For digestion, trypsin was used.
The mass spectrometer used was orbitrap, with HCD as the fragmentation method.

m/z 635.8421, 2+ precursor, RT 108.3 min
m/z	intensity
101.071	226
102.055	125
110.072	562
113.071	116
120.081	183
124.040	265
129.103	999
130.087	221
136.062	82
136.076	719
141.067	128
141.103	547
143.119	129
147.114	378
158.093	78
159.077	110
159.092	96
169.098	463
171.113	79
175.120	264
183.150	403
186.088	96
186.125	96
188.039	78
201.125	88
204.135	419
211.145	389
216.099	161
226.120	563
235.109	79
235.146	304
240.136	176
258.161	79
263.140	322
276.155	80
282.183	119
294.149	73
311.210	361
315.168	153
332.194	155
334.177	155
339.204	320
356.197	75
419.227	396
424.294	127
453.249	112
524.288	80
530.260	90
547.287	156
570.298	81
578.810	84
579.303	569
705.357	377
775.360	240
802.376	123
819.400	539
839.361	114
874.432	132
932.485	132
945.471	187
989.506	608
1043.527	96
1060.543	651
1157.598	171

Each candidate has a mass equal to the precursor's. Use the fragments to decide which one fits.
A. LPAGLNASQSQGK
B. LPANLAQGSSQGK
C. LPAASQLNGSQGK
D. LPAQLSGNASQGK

Option A.

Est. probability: 99%
Peak annotations: immonium Q (101.071), y1-H2O+ (129.103), y1-NH3+ (130.087), int AS-H2O (141.067), int PA-CO (141.103), int GL-CO (143.119), y1+ (147.114), int NA-CO (158.093), int AS (159.077), int PA (169.098), int GL (171.113), a2+ (183.150), int NA (186.088), y2-H2O+ (186.125), y2+ (204.135), b2+ (211.145), int SQ (216.099), int PAG (226.120), b3+ (282.183), a4+ (311.210), y3-NH3+ (315.168), y3+ (332.194), b4+ (339.204), int AGLN (356.197), y4+ (419.227), int PAGLN (453.249), int PAGLNA (524.288), y5-NH3+ (530.260), y5+ (547.287), y12-H2O++ (570.298), y12++ (579.303), y7+ (705.357), y8-NH3+ (802.376), y8+ (819.400), y9+ (932.485), y10+ (989.506), y11-NH3+ (1043.527), y11+ (1060.543), y12+ (1157.598)